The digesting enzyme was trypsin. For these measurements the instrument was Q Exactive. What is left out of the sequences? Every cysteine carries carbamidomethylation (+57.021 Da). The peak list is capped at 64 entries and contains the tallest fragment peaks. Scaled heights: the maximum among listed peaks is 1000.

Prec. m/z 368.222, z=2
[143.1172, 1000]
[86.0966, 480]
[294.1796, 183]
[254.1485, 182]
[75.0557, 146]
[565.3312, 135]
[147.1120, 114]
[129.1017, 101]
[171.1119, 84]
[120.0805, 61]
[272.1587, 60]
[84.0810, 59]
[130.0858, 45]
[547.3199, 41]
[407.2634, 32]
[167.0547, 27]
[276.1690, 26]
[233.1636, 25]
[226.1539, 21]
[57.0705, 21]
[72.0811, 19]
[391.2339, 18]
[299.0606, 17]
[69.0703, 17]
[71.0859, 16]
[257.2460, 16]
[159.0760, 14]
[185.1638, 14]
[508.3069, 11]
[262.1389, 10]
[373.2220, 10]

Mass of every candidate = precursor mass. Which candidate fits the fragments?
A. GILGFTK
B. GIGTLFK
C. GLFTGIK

Answer: B

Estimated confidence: confident
Ion assignments:
ion	m/z
K-NH3 immonium	84.0810
L/I immonium	86.0966
F immonium	120.0805
y1-H2O	129.1017
y1-NH3	130.0858
a2	143.1172
y1	147.1120
GT internal	159.0760
b2	171.1119
IGT-H2O internal	254.1485
IGT internal	272.1587
y2-H2O	276.1690
y2	294.1796
y3	407.2634
y4	508.3069
y5-H2O	547.3199
y5	565.3312